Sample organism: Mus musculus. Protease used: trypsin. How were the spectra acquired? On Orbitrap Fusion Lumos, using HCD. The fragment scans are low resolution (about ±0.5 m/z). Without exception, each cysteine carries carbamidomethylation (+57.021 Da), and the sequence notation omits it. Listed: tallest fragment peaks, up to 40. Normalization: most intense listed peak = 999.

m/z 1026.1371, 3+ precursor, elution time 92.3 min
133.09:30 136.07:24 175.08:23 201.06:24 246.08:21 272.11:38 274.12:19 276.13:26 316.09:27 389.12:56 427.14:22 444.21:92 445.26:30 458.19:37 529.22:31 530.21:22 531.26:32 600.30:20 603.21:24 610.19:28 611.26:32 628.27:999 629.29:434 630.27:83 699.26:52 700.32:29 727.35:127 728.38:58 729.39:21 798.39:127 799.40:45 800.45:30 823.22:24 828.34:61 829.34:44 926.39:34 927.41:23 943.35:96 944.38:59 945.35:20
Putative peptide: GREDAVAEDVCIDLTCDSGSQAVPSPATR
ID confidence: confident, 99%
Runners-up: nothing close
Modifications: only the fixed ones
Intensity explained: 65%
Cleavages seen: 11 of 28
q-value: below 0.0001
Precursor neutral mass: 3075.389 Da
Order not fixed by the main ion series: G1-D4, V6-A7, V10-Q21, V23-P24, P26-A27
Matched peaks: 175.08 y1 | 276.13 y2 | 427.14 y4-NH3 | 444.21 y4 | 445.26 y4 isotope | 458.19 b4 | 529.22 b5 | 531.26 y5 | 600.30 a6 | 628.27 y6 or b6 | 699.26 b7 | 700.32 b7 isotope | 727.35 y7 | 728.38 y7 isotope | 798.39 y8 | 799.40 y8 isotope | 828.34 b8 | 943.35 b9 | 944.38 b9 isotope